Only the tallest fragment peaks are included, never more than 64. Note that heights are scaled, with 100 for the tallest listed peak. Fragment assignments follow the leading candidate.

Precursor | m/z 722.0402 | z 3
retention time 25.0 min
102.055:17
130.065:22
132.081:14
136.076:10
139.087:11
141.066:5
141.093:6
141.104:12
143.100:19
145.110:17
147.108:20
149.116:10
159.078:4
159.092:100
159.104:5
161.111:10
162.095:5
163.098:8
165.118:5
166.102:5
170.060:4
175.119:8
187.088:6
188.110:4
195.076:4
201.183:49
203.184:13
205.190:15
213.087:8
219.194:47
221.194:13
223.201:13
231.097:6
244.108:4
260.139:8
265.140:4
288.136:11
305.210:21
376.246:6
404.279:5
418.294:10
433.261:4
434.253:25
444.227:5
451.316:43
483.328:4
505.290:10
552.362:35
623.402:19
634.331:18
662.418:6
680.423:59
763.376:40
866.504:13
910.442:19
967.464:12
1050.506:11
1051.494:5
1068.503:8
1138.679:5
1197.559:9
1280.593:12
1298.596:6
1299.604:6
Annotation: 451.316 y1 +K[iTRAQ8plex]; 552.362 y2 +T; 623.402 y3 +A; 680.423 y4 +G; 866.504 y5 +W; 434.253 b1 +[iTRAQ8plex]-E; 505.290 b2 +A; 634.331 b3 +E; 763.376 b4 +E; 910.442 b5 +F; 967.464 b6 +G; 1068.503 b7 +T; 1197.559 b8 +E; 1298.596 b9 +T; 662.418 y4-H2O; 1050.506 b7-H2O; 1280.593 b9-H2O; 213.087 internal TE-H2O; 231.097 internal TE; 244.108 internal WG; 102.055 imm(E); 159.092 imm(W); 305.210 tag ion; 1299.604 b9 13C
Assignment: [iTRAQ8plex]-EAEEFGTETWGATK[iTRAQ8plex], firm
Mods: an iTRAQ 8-plex tag on the N-terminus and an iTRAQ 8-plex tag on K14; Formula: C82[13C]14H146N22[15N]2O32; Mass error: +2.0 ppm; Matched intensity: 54%; Cleavages seen: 13 of 13; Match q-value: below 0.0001; Precursor neutral mass: 2163.099 Da; Residues the ladder does not order: none

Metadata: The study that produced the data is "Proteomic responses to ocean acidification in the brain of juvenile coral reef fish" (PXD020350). organism=Acanthochromis polyacanthus. Experimental condition: material: whole brain; time: juvenile, 5 weeks old; extract: protein, tryptic peptides, SCX fractionated; mixed channels: control and elevated CO2 (short-term, long-term, inter-generational) for sensitive and tolerant parental phenotypes. Proteins were subjected to digestion with trypsin. Data were collected on Q Exactive HF.